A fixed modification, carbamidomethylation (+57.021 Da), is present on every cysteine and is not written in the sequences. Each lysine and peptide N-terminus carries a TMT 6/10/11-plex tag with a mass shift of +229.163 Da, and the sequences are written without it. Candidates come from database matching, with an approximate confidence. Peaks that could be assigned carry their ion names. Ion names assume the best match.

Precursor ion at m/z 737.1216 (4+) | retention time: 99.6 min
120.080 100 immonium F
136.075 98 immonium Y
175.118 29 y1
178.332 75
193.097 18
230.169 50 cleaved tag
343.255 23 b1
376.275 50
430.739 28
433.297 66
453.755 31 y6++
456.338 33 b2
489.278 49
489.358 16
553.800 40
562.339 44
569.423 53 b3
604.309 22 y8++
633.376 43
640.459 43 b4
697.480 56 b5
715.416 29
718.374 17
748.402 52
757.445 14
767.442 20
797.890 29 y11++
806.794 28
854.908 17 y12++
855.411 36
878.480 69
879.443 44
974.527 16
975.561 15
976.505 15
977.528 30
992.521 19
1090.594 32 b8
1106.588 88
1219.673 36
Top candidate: LLLAGYDDFNCNIWDAMKGDR
Reliability: 99%
PTMs: only the fixed ones | Mass error: -1.5 ppm | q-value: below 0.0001 | From protein: Guanine nucleotide-binding protein G(I)/G(S)/G(T) subunit beta-2 (GNB2, P62879) | Species: Homo sapiens | Neutral mass: 2944.457 Da | Order not fixed by the main ion series: Y6-D8, C11-I13, W14-D15, A16-D20
Looks chimeric with: VGEVTYVELLMDAEGK, 3+, precursor 737.74. Ions: 376.275 -> y1; 433.297 -> y2; 562.339 -> y3; 633.376 -> y4; 715.416 -> b5; 748.402 -> y5; 878.480 -> b6; 879.443 -> y6; 1106.588 -> b8; 1219.673 -> b9

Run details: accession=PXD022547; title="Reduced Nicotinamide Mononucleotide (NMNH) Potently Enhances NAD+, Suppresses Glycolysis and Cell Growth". Organism of origin: Homo sapiens. The study tests whether reduced nicotinamide mononucleotide (NMNH) raises NAD+ and NADH more strongly than NMN and how it affects glycolysis, the TCA cycle and cell growth. Proteomics of human cultured cells treated with NMNH or control used TMT sixplex labelling, so each run holds a mix of conditions, apparently split into HPLC fractions. The sample: material: cultured cells. Protease used: trypsin. Spectra were recorded on Orbitrap Fusion Lumos using HCD fragmentation.